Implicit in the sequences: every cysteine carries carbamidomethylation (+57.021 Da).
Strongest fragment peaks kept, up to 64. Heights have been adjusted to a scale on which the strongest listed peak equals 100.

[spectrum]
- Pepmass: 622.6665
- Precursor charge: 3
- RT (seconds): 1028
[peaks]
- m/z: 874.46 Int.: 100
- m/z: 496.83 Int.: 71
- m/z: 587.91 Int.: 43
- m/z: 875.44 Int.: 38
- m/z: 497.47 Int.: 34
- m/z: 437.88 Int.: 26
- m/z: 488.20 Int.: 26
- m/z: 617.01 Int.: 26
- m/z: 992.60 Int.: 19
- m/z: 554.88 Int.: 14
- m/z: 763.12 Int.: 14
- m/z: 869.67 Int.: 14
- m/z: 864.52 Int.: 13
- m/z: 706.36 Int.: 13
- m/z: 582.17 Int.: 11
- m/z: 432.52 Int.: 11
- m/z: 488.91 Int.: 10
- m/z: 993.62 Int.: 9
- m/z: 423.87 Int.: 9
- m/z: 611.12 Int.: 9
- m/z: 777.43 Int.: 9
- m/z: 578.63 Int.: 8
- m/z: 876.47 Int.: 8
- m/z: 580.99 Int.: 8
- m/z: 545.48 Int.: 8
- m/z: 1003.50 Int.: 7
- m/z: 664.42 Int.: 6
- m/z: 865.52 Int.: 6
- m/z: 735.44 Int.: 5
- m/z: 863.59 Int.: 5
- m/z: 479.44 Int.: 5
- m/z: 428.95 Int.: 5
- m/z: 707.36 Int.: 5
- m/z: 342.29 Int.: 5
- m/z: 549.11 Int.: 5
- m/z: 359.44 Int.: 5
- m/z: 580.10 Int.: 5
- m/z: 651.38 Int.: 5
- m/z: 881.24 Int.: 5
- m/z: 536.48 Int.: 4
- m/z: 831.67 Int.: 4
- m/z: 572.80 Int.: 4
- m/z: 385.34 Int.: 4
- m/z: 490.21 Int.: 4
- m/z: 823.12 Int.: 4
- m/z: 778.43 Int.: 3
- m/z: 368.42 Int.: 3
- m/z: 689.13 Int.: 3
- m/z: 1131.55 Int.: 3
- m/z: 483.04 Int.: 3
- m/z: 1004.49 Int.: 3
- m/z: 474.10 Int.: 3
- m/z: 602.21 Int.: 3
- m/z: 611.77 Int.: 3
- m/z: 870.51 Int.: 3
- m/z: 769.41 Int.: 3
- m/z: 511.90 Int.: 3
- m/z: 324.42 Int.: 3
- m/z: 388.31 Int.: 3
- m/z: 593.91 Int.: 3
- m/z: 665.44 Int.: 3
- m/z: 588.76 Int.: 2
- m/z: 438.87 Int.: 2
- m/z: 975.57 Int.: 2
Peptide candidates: {"KGRPPKAGAEPASEREVS": 0.99}
Mods: none; Precursor error: +1.1 ppm; Neutral mass: 1864.978 Da; Stretches of unproven order: G2-R3, P4-K6, G8-A9, S13-E14, R15-E16
Identified fragments: 490.21 -> y4+; 706.36 -> y6+; 777.43 -> y7+; 874.46 -> y8+; 437.88 -> y8++; 1003.50 -> y9+; 1131.55 -> y11+; 763.12 -> y15++; 869.67 -> y17++; 342.29 -> b3+; 664.42 -> b6+; 735.44 -> b7+; 863.59 -> b9+; 432.52 -> b9++; 992.60 -> b10+; 496.83 -> b10++; 545.48 -> b11++; 580.99 -> b12++; 831.67 -> b16++; 554.88 -> b16+++; 881.24 -> b17++; 587.91 -> b17+++; 488.20 -> b10-H2O++ or b10-NH3++; 617.01 -> parent-H2O+++; 665.44 -> b6+ isotope; 707.36 -> y6+ isotope; 778.43 -> y7+ isotope; 875.44 -> y8+ isotope; 993.62 -> b10+ isotope; 1004.49 -> y9+ isotope

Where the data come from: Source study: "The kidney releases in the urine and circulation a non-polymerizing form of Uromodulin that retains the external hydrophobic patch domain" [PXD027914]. The specimen is from Homo sapiens. Sample conditions: method: Orbitrap Fusion Lumos, chymotrypsin digest, CID. Peptides were produced with chymotrypsin as the protease. Fragmentation used: CID. Fragment masses are of low resolution, good to about 0.5 m/z.